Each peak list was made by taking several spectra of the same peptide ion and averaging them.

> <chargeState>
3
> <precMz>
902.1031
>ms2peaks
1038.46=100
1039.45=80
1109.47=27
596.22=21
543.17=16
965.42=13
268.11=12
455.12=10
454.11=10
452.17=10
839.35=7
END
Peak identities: y10 at 1038.46 | y11 at 1109.47 | y4-H2O at 452.17 | b6-H2O at 543.17 | y10 isotope at 1039.45
Call: ATTTDAAPVAPVEEGNAAPAAAEEEPPK
Confidence: low, 60%

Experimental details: The sample originates from Zea mays. Which fragmentation method? HCD. The fragment scans are low resolution (about ±0.5 m/z).